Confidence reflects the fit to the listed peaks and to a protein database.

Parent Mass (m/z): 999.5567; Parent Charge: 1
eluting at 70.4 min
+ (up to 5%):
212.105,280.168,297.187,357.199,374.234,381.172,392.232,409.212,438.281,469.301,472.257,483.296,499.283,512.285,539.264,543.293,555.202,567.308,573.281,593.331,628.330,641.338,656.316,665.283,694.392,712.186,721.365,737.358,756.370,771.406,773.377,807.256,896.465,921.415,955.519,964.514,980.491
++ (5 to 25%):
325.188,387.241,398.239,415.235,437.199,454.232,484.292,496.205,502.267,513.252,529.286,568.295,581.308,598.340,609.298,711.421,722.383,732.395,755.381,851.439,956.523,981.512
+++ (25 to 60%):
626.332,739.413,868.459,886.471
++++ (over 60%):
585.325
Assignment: LPGFPNIEL - 0.99
Mods: none
Elemental formula: C48H74N10O13
Calculated monoisotopic mass: 998.5437 Da
Error: +5.7 ppm
From protein: E3 ubiquitin-protein ligase TRIP12 (TRIP12, Q14669)
Protein's organism: Homo sapiens
Assigned peaks: 212.105 internal PN, 325.188 internal PNI, 374.234 y3+, 387.241 a4+, 415.235 b4+, 454.232 internal PNIE, 472.257 internal FPNI, 484.292 a5+, 512.285 b5+, 513.252 internal PGFPN, 568.295 y5-NH3+, 585.325 y5+, 598.340 a6+, 609.298 b6-NH3+, 626.332 b6+, 711.421 a7+, 722.383 b7-NH3+, 732.395 y6+, 739.413 b7+, 771.406 y7-H2O+, 851.439 b8-NH3+, 868.459 b8+, 886.471 y8+

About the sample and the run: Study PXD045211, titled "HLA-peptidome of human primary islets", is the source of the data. The sample material stems from Homo sapiens. Recorded for this sample: material: pancreatic islets; clinical group: non-diabetic donor; treatment: none (untreated); extract: HLA class I-bound peptides (W6/32 immunoprecipitation). No protease was used to prepare these peptides. Instrument: timsTOF SCP.